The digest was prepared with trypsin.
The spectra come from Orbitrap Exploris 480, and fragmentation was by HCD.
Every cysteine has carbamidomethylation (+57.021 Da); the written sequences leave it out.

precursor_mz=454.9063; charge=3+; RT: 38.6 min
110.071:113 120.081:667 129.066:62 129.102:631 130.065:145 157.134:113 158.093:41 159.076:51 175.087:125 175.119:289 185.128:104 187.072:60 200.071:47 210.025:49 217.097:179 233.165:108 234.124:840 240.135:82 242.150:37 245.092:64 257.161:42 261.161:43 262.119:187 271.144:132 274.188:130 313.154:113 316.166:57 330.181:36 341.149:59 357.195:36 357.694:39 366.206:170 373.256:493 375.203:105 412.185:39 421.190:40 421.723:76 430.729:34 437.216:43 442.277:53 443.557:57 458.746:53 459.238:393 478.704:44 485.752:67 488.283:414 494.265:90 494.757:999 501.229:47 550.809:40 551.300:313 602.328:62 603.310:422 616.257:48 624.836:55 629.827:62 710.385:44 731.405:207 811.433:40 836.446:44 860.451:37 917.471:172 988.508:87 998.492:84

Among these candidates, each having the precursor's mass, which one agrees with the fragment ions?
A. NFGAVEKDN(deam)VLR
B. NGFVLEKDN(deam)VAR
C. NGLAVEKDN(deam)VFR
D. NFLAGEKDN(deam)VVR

D, that is, NFLAGEKDN(deam)VVR. Looking at matched b and y ions, we get 4 for A, 2 for B, 2 for C and 17 for D.

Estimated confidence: secure
Assigned peaks: imm. F (120.081) | int AG (129.066) | int LA-CO (157.134) | y1-NH3 (158.093) | int GE-CO (159.076) | y1 (175.119) | int LA (185.128) | int GE (187.072) | int FL-CO (233.165) | a2 (234.124) | int LAG (242.150) | b2-NH3 (245.092) | y2-NH3 (257.161) | int FL (261.161) | b2 (262.119) | y2 (274.188) | b3-H2O (357.195) | y6-NH3^2+ (357.694) | y6^2+ (366.206) | y3 (373.256) | b3 (375.203) | y7-H2O^2+ (421.723) | y7^2+ (430.729) | y8^2+ (459.238) | y9-H2O^2+ (485.752) | y4 (488.283) | y9^2+ (494.757) | y10^2+ (551.300) | y5 (603.310) | y11^2+ (624.836) | y6 (731.405) | y7 (860.451) | y8 (917.471) | y9 (988.508)